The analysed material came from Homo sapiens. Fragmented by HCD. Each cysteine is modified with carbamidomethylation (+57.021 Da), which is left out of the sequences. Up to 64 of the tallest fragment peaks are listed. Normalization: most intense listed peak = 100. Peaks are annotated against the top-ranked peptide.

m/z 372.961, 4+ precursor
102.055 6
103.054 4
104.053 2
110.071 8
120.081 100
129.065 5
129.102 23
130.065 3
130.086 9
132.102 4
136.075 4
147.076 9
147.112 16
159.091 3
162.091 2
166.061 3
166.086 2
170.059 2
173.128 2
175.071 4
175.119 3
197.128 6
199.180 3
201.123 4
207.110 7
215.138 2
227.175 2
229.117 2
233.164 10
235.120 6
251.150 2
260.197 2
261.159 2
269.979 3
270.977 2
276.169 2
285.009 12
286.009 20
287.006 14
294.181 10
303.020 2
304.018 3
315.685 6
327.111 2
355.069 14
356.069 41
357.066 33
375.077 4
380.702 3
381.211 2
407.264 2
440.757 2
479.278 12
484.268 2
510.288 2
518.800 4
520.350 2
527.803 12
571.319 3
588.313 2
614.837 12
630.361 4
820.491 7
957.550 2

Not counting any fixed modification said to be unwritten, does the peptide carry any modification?
No modifications to list.

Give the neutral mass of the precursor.
1487.815 Da, found by subtracting 1.00728 from the m/z and multiplying the difference by 4.

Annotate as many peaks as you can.
- y1, 147.112
- y2, 294.181
- y3, 407.264
- y4, 520.350
- y7, 820.491
- y8, 957.550
- y8^2+, 479.278
- y9^2+, 527.803
- y10^2+, 571.319
- y11^2+, 614.837
- b2, 261.159
- y1-H2O, 129.102
- y1-NH3, 130.086
- y2-H2O, 276.169
- y9-H2O^2+, 518.800
- a2, 233.164
- SS-CO internal, 147.076
- SS internal, 175.071
- LL-CO internal, 199.180
- DL-CO internal, 201.123
- LL internal, 227.175
- DL internal, 229.117
- PH internal, 235.120
- immonium H, 110.071
- immonium F, 120.081

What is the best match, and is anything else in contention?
{"LFSSPHGKDLLFK": "very high, 99%"}

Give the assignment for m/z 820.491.
Identity of m/z 820.491: y7 - the last 7 residues (GKDLLFK), charge 1+.

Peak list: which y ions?
y1, y2, y3, y4, y7, y8, y9, y10 and y11.

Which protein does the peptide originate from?
Serotransferrin (TF, P02787), residues 303 to 315.